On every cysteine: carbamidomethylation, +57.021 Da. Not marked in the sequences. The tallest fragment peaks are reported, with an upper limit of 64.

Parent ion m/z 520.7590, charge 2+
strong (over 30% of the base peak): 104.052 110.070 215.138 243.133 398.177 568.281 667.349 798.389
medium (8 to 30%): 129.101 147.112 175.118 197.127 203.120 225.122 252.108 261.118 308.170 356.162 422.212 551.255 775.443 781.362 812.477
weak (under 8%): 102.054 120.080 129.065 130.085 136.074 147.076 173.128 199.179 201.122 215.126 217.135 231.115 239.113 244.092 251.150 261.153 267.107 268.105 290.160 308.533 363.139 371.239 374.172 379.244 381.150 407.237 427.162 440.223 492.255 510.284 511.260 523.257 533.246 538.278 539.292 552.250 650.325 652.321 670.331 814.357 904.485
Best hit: EIMVGIHNQ, very strong
Modified residues: none
Elemental formula: C44H73N13O14S
Precursor mass error: -8.3 ppm
Bonds covered: 7 of 8
From protein: Glutamate dehydrogenase (Fjoh_0708, A5FM33)
Taxon: Flavobacterium johnsoniae
Measured neutral mass: 1039.503 Da
Cleavage: one end was not made by the enzyme
Marked peaks: [(102.054, "a1"), (104.052, "Imm-M"), (110.070, "Imm-H"), (129.065, "y1-H2O"), (147.076, "y1"), (203.120, "internal-MV-CO"), (215.138, "a2"), (225.122, "b2-H2O"), (231.115, "internal-MV"), (243.133, "b2"), (244.092, "y2-NH3"), (251.150, "internal-IH"), (252.108, "internal-HN"), (261.118, "y2"), (308.170, "internal-GIH"), (356.162, "b3-H2O"), (374.172, "b3"), (381.150, "y3-NH3"), (398.177, "y3"), (407.237, "internal-VGIH"), (422.212, "internal-GIHN"), (511.260, "y4"), (551.255, "y5-NH3"), (568.281, "y5"), (650.325, "y6-NH3"), (667.349, "y6"), (781.362, "y7-NH3"), (798.389, "y7")]

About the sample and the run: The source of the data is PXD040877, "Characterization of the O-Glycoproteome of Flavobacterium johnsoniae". Sample: Flavobacterium johnsoniae UW101. Recorded for this sample: strain: UW101; material: soluble fraction; extract: SDS-PAGE gel bands, trypsin digest. The peptides come from proteins digested with trypsin. These spectra were measured on Orbitrap Fusion Lumos.